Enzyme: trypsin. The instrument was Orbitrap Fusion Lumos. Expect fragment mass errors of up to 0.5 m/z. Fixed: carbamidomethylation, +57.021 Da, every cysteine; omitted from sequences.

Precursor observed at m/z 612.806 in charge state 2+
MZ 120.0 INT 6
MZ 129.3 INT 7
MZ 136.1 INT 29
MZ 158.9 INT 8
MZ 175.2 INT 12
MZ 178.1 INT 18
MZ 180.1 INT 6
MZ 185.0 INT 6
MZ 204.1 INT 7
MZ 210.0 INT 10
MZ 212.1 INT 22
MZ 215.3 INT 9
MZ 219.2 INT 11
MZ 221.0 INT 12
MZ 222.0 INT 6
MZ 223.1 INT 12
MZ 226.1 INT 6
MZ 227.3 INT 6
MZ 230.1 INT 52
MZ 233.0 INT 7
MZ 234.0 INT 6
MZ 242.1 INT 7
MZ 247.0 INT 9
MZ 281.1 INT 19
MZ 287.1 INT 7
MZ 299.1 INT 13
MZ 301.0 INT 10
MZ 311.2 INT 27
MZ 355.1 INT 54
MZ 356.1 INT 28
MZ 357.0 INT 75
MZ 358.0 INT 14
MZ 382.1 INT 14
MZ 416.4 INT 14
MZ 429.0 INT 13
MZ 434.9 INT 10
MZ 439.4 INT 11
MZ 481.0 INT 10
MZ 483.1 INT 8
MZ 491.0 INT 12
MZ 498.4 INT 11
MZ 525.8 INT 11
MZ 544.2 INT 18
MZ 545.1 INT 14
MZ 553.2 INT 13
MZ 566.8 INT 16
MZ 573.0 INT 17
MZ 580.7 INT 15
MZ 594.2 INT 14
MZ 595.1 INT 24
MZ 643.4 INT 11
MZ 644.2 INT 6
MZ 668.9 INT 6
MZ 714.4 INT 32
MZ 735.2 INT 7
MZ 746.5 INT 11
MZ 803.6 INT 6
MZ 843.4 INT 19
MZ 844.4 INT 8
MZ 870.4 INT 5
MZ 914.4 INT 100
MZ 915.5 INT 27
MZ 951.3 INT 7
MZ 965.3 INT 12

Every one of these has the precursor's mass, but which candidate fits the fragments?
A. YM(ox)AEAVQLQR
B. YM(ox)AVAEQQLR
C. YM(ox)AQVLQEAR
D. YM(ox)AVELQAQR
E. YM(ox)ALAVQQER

A, peptide YM(ox)AEAVQLQR.

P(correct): 0.99
Peak annotations: 914.4 y8; 714.4 y6; 311.2 b2; 915.5 y8 iso1; 843.4 y7; 544.2 y4; 382.1 b3; 175.2 y1; 643.4 y5; 483.1 a4; 844.4 y7 iso1